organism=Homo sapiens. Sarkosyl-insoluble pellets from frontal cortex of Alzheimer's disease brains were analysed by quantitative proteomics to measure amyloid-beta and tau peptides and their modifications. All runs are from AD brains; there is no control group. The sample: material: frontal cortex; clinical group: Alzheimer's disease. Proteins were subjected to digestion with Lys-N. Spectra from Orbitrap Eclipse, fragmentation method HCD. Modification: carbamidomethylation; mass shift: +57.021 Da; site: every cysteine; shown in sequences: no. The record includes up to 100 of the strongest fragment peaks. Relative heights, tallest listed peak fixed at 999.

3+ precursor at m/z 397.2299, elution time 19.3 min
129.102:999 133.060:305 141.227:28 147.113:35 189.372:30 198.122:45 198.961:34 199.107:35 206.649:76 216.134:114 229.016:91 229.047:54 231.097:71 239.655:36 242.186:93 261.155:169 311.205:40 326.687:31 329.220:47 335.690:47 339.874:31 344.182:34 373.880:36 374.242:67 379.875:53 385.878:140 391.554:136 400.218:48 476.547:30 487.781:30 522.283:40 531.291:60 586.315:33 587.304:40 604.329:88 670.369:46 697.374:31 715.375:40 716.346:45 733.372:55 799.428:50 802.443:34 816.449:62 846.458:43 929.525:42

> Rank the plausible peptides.
KSKIETEIKN [secure]

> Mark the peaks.
y1 133.06, b2-H2O 198.12, b2-NH3 199.11, b2 216.13, int ET 231.10, int KI 242.19, y2 261.16, int SKI-H2O 311.21, int SKI 329.22, b6-NH3²⁺ 335.69, int IET 344.18, y3 374.24, precursor-NH3³⁺ 391.55, b7-NH3²⁺ 400.22, y8²⁺ 487.78, y9-H2O²⁺ 522.28, y9²⁺ 531.29, y5-H2O 586.32, y5-NH3 587.30, y5 604.33, b6-NH3 670.37, y6-NH3 716.35, y6 733.37, b7-NH3 799.43, b7 816.45, y7 846.46, b8 929.53

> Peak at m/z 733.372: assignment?
The peak at m/z 733.372 is the ion y6, which here means the last 6 residues (ETEIKN), charge 1+.